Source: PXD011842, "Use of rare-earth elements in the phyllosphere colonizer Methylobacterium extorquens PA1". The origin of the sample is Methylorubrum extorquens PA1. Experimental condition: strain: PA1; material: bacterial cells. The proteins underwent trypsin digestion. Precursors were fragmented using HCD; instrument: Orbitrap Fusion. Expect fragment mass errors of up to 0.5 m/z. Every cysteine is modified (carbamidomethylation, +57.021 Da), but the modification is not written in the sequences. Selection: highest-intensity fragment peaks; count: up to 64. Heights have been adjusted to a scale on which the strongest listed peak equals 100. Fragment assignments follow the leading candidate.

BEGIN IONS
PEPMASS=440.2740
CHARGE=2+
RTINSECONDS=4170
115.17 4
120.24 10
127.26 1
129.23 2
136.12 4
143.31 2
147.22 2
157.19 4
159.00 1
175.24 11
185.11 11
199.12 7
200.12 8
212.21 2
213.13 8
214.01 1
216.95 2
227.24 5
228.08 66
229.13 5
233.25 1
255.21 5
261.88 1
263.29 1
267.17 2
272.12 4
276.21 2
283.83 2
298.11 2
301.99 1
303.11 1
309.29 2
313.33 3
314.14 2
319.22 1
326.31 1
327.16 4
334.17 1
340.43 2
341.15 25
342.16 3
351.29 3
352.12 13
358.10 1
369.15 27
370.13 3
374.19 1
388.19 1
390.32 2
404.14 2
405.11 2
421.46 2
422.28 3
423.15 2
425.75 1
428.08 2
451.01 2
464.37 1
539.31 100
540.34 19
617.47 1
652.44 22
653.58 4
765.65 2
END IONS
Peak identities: y1 +R 175.24; y4 +RHA 539.31; y5 +L 652.44; b2 +RA 228.08; b3 +L 341.15; y1-H2O 157.19; a2 200.12; a3 313.33; y4 isotope 540.34; y5 isotope 653.58
Rank 1: RALRHAR (possible)